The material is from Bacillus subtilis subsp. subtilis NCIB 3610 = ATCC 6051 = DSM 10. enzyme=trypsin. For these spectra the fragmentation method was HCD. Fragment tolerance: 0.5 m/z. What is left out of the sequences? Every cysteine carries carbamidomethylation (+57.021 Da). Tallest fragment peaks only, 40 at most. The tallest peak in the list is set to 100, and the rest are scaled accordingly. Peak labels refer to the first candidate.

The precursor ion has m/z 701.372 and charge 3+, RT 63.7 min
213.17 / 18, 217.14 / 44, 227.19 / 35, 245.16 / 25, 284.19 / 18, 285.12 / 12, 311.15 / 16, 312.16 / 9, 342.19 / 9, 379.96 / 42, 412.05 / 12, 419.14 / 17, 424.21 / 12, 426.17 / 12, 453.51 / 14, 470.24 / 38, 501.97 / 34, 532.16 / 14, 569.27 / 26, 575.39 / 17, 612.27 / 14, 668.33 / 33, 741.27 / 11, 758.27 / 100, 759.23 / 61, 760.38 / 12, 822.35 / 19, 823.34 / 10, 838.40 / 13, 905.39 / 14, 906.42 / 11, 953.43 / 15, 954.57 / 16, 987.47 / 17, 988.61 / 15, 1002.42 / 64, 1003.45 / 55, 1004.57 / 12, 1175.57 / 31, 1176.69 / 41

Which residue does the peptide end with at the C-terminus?
K = lysine.

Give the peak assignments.
419.14 = y4, 532.16 = y5, 758.27 = y7, 379.96 = y7++, 905.39 = y8, 1002.42 = y9, 501.97 = y9++, 575.39 = y10++, 213.17 = b2, 342.19 = b3, 822.35 = b8, 953.43 = b9, 741.27 = y7-NH3, 759.23 = y7 isotope, 823.34 = b8 isotope

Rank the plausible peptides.
LVEPVNLGMFPFPEISGQK (prob. 99%)

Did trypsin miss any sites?
No site was missed.

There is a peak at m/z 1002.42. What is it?
The ion at m/z 1002.42 is y9, corresponding to the last 9 residues (PFPEISGQK), charge 1+.

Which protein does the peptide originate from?
Uncharacterized ABC transporter extracellular-binding protein YurO (yurO, O32156), residues 278 to 296.